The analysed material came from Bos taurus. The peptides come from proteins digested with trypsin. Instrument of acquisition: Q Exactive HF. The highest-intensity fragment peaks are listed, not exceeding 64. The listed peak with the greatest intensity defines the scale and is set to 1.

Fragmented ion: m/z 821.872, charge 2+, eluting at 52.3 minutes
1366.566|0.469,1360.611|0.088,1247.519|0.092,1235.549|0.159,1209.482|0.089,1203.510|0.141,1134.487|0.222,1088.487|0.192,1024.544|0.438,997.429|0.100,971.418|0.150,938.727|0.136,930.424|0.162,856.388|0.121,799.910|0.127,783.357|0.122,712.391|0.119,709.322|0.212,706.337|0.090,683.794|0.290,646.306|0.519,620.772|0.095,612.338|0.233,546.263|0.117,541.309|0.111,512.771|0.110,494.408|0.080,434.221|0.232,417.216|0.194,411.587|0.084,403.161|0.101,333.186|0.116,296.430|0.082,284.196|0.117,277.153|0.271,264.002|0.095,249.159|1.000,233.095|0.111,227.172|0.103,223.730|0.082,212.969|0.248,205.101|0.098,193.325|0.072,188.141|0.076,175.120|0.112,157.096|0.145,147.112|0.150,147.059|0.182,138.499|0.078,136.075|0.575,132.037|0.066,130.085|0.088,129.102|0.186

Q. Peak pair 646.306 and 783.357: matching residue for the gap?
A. For a gap of 137.051, the match is histidine (H), with residue mass 137.059.

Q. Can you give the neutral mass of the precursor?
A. Applying (m/z − 1.00728) × 2 yields 1641.729 Da.

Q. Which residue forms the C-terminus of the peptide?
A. Lysine, symbol K.

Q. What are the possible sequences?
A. YIYDSAFHPDTGEK (near certain)

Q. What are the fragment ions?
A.
129.102  y1-H2O
130.085  y1-NH3
136.075  immonium Y
147.112  y1
249.159  a2
277.153  b2
434.221  y4
646.306  y6
683.794  y12^2+
783.357  y7
930.424  y8
997.429  b8
1088.487  y10
1203.510  y11
1366.566  y12

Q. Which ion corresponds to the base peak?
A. m/z: 249.159 | Ion: a2 | Description: the first 2 residues (YI), charge 1+, minus CO

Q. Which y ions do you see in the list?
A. y1, y4, y6, y7, y8, y10, y11 and y12.